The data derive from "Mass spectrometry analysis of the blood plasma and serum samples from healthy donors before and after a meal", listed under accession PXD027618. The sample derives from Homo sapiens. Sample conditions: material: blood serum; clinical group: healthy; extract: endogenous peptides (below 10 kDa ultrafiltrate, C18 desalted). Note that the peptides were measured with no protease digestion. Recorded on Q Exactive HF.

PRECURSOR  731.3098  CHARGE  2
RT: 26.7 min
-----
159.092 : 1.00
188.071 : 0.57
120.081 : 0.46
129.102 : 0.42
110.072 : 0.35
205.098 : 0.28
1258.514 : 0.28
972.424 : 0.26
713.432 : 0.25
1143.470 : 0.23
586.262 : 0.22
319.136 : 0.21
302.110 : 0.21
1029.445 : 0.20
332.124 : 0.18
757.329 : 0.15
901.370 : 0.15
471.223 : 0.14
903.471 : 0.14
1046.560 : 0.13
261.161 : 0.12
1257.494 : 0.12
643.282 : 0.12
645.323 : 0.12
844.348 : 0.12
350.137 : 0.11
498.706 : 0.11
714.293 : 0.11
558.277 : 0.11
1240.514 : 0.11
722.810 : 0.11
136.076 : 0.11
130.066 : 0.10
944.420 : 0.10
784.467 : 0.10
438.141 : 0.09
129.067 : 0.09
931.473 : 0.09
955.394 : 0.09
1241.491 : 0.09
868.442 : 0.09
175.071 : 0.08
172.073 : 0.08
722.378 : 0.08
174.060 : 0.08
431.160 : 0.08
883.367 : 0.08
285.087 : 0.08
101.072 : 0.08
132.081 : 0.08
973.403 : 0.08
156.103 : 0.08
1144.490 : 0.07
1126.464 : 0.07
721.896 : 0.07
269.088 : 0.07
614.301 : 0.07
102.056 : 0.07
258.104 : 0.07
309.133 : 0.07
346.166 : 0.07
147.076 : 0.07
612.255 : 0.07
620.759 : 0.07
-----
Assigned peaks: 205.098 -> y1 +W | 319.136 -> y2 +N | 350.137 -> b3 +DSF | 586.262 -> b5 +VH | 643.282 -> b6 +G | 757.329 -> b7 +N | 844.348 -> b8 +S | 901.370 -> b9 +G | 972.424 -> b10 +A | 1029.445 -> b11 +G | 1143.470 -> b12 +N | 1257.494 -> b13 +N | 302.110 -> y2-NH3 | 498.706 -> y10-NH3++ | 332.124 -> b3-H2O | 883.367 -> b9-H2O | 955.394 -> b10-NH3 | 1126.464 -> b12-NH3 | 1240.514 -> b13-NH3 | 620.759 -> b13-NH3++ | 175.071 -> a2 | 944.420 -> a10 | 722.810 -> p-NH3++ | 101.072 -> int GA-CO | 129.067 -> int GA | 172.073 -> int GN | 309.133 -> int HGN | 110.072 -> imm(H) | 120.081 -> imm(F) | 159.092 -> imm(W) | 1144.490 -> b12 M+1
Proposed peptide: DSFVHGNSGAGNNW - secure, 99%
PTMs: none | Chemical formula: C62H84N20O22 | Backbone bonds with an ion: 10 of 13 | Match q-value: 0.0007 | Observed mass: 1460.605 Da | Order taken from the database: D1-F3, V4-H5